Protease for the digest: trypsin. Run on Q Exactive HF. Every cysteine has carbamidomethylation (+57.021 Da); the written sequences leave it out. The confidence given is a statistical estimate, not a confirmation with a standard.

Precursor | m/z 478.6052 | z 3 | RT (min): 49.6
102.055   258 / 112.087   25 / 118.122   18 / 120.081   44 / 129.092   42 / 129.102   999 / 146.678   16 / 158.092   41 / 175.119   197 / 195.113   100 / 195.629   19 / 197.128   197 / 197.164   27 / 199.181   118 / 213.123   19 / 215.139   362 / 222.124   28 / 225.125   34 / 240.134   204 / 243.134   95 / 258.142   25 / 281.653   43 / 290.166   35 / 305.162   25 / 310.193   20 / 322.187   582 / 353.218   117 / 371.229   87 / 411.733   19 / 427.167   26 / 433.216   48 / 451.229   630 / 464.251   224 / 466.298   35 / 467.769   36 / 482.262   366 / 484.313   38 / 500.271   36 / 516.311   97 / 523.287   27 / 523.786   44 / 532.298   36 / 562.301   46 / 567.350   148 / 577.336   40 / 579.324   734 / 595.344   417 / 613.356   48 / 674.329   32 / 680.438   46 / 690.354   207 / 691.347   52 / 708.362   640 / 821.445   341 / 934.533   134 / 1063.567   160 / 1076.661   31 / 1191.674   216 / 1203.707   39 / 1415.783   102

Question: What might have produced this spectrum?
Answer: ELKELLEKEFR (confident, 99%)

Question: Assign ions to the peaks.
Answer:
a1: 102.055
immonium R-NH3: 112.087
immonium F: 120.081
y1-NH3: 158.092
y1: 175.119
a2: 215.139
b2-H2O: 225.125
internal KE-H2O: 240.134
b2: 243.134
internal KE: 258.142
y4-NH3++: 281.653
y4++: 290.166
y2-NH3: 305.162
y2: 322.187
b3-H2O: 353.218
b3: 371.229
y3-H2O: 433.216
y3: 451.229
y7++: 467.769
b4-H2O: 482.262
internal LKEL: 484.313
b4: 500.271
y8-H2O++: 523.287
y8++: 532.298
y4-NH3: 562.301
y4: 579.324
b5-H2O: 595.344
b5: 613.356
y5-H2O: 690.354
y5-NH3: 691.347
y5: 708.362
y6: 821.445
y7: 934.533
y8: 1063.567
y9: 1191.674

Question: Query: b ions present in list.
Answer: b2, b3, b4 and b5.

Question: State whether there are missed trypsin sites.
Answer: 2 in total, after K3 and K8.

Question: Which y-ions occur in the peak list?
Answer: y1, y2, y3, y4, y5, y6, y7, y8 and y9.

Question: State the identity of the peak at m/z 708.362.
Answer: m/z 708.362 is y5: the last 5 residues (EKEFR), charge 1+.